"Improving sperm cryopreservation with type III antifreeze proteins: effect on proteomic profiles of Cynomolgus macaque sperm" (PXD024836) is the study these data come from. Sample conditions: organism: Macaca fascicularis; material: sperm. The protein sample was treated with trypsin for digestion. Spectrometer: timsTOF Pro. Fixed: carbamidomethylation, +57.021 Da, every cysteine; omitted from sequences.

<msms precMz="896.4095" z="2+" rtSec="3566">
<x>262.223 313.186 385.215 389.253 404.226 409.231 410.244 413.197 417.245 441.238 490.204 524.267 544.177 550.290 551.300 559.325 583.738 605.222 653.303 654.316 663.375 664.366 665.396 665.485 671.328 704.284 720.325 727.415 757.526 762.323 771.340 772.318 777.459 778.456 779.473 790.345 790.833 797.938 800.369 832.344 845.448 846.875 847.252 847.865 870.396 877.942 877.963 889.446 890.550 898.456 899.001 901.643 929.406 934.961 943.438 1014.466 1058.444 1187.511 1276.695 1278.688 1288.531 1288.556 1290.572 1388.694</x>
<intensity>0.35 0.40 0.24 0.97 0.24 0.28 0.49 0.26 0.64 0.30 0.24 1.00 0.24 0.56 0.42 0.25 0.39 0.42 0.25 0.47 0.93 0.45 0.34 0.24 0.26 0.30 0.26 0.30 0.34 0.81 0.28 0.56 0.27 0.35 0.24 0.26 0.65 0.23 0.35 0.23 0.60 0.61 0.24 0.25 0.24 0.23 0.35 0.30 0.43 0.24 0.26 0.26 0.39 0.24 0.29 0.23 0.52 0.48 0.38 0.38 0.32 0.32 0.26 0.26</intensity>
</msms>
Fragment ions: 389.25 a4, 417.25 b4, 524.27 y4, 653.30 y5, 790.35 y13++, 800.37 y6, 846.88 y14++, 929.41 y7, 1058.44 y8, 1187.51 y9, 1288.56 y10
Best hit: VLGFSTEEEFEDYVK [very strong, 99%]
Explained intensity: 24% | Order not shown by the fragments: G3-F4, D12-K15